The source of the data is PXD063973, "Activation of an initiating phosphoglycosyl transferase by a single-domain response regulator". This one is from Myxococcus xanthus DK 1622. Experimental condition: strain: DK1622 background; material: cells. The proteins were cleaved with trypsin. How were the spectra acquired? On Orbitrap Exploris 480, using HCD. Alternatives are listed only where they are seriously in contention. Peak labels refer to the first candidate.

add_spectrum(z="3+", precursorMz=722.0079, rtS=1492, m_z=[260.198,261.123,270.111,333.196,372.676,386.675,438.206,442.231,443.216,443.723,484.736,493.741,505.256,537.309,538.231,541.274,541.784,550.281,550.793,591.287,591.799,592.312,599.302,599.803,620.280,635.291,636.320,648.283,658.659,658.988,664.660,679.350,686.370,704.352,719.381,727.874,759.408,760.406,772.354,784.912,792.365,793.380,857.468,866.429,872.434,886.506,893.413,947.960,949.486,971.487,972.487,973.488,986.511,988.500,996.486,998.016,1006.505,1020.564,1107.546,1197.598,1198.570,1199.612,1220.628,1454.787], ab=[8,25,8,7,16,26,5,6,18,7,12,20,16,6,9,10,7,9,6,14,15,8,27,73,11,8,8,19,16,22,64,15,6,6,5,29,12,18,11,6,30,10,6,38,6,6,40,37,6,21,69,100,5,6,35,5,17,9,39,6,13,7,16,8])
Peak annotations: 505.256 = y4; 620.280 = y5; 792.365 = y7; 893.413 = y8; 1006.505 = y9; 1107.546 = y10; 1220.628 = y11; 679.350 = y12^2; 727.874 = y13^2; 866.429 = y15^2; 947.960 = y16^2; 996.486 = y17^2; 664.660 = y17^3; 270.111 = b3; 438.206 = y8-18^2; 538.231 = internal PYYN
Call: GDPYYNPHLTLTATDC(+57.02)GLR - near certain
Theoretical neutral mass: 2163.0055 Da; Precursor mass error: -1.7 ppm; Cleavages seen: 12 of 18; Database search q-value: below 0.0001